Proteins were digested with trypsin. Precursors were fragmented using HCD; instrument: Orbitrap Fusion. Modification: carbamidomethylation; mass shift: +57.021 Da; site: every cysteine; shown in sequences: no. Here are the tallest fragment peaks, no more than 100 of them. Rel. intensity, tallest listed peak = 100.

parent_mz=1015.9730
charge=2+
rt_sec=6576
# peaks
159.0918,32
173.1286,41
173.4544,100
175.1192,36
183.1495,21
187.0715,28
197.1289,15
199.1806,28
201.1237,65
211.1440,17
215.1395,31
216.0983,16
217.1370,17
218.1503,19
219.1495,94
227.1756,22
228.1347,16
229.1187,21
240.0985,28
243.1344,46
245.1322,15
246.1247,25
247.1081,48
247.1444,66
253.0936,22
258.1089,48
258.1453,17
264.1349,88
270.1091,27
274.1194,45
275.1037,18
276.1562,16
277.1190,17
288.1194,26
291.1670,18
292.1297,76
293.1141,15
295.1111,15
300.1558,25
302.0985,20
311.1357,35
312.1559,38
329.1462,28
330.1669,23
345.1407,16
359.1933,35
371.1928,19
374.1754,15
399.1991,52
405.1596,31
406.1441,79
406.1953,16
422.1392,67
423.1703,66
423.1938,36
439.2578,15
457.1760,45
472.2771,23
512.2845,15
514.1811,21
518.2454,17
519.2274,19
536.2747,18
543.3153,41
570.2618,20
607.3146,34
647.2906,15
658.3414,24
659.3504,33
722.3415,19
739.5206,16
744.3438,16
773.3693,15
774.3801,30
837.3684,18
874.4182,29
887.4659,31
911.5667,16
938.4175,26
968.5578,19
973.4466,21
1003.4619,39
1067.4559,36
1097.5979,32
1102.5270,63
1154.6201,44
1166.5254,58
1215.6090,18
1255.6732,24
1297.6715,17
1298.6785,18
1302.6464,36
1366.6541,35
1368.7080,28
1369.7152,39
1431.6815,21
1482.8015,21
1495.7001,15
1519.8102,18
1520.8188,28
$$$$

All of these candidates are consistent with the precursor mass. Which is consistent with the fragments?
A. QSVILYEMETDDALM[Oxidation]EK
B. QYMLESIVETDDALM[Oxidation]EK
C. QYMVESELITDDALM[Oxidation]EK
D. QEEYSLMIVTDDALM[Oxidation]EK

Choose B, QYMLESIVETDDALM[Oxidation]EK. Matched b and y ion counts: 9 for A, 13 for B, 9 for C and 8 for D.

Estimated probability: 0.99
Peak assignments: y2-H2O (258.1453), a2 (264.1349), b2-H2O (274.1194), b2-NH3 (275.1037), y2 (276.1562), b2 (292.1297), DAL internal (300.1558), DDA internal (302.0985), LES-H2O internal (312.1559), LES internal (330.1669), y3-CH4SO (359.1933), MLE internal (374.1754), b3-H2O (405.1596), b3-NH3 (406.1441), b3 (423.1703), y3 (423.1938), y4-CH4SO (472.2771), b4-H2O (518.2454), b4-NH3 (519.2274), y4 (536.2747), y5-CH4SO (543.3153), y5 (607.3146), b5-H2O (647.2906), y6-CH4SO (658.3414), y6 (722.3415), y7-CH4SO (773.3693), y7 (837.3684), y8-CH4SO (874.4182), y8 (938.4175), y9-CH4SO (1003.4619), y9 (1067.4559), y10-CH4SO (1102.5270), y10 (1166.5254), y11-CH4SO (1215.6090), y12-CH4SO (1302.6464), y12 (1366.6541), y13-CH4SO (1431.6815), y13 (1495.7001)